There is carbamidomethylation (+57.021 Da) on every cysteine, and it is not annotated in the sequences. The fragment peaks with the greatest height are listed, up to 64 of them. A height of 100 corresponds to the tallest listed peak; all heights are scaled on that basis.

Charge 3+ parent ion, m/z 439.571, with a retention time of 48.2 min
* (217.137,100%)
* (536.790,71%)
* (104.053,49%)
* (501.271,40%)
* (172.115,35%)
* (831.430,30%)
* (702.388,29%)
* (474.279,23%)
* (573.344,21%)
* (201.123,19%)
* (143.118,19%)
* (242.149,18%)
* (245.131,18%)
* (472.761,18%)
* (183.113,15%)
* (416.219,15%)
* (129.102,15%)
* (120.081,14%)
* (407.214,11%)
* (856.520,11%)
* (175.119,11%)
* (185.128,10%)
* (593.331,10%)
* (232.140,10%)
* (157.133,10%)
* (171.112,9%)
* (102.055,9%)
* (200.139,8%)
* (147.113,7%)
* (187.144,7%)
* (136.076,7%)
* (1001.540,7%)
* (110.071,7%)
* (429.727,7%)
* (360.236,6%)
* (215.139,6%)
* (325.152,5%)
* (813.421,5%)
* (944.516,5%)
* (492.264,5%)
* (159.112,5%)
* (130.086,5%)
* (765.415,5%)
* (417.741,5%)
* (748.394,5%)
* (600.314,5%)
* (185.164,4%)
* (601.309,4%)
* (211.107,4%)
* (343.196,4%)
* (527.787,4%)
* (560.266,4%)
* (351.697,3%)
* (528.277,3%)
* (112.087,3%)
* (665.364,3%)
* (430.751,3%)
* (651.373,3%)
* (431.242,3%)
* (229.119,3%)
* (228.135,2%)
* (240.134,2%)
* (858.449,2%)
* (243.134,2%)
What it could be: {"MLAGLEEVNKGR": "confident"}
Modifications: none
Backbone bonds with an ion: 11 of 11
Precursor neutral mass: 1315.691 Da
Matched peaks:
* (217.137,100%) = a2
* (536.790,71%) = y10^2
* (104.053,49%) = immonium M
* (501.271,40%) = y9^2
* (172.115,35%) = n/a
* (831.430,30%) = y7
* (702.388,29%) = y6
* (474.279,23%) = y4
* (573.344,21%) = y5
* (201.123,19%) = internal EV-CO
* (143.118,19%) = internal GL-CO
* (242.149,18%) = internal LAG
* (245.131,18%) = b2
* (472.761,18%) = y8^2
* (183.113,15%) = n/a
* (416.219,15%) = y7^2
* (129.102,15%) = n/a
* (120.081,14%) = n/a
* (407.214,11%) = y7-H2O^2
* (856.520,11%) = n/a
* (175.119,11%) = y1
* (185.128,10%) = internal LA
* (593.331,10%) = y11^2
* (232.140,10%) = y2
* (157.133,10%) = internal LA-CO
* (171.112,9%) = internal GL
* (102.055,9%) = immonium E
* (200.139,8%) = n/a
* (147.113,7%) = n/a
* (187.144,7%) = n/a
* (136.076,7%) = n/a
* (1001.540,7%) = y9
* (110.071,7%) = n/a
* (429.727,7%) = n/a
* (360.236,6%) = y3
* (215.139,6%) = internal LE-CO
* (325.152,5%) = n/a
* (813.421,5%) = y7-H2O
* (944.516,5%) = y8
* (492.264,5%) = y9-H2O^2
* (159.112,5%) = n/a
* (130.086,5%) = n/a
* (765.415,5%) = n/a
* (417.741,5%) = n/a
* (748.394,5%) = n/a
* (600.314,5%) = n/a
* (185.164,4%) = n/a
* (601.309,4%) = n/a
* (211.107,4%) = internal EV-H2O
* (343.196,4%) = n/a
* (527.787,4%) = y10-H2O^2
* (560.266,4%) = n/a
* (351.697,3%) = y6^2
* (528.277,3%) = y10-NH3^2
* (112.087,3%) = immonium R-NH3
* (665.364,3%) = n/a
* (430.751,3%) = n/a
* (651.373,3%) = n/a
* (431.242,3%) = n/a
* (229.119,3%) = internal EV
* (228.135,2%) = n/a
* (240.134,2%) = n/a
* (858.449,2%) = n/a
* (243.134,2%) = internal LE

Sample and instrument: Digestion was done with trypsin.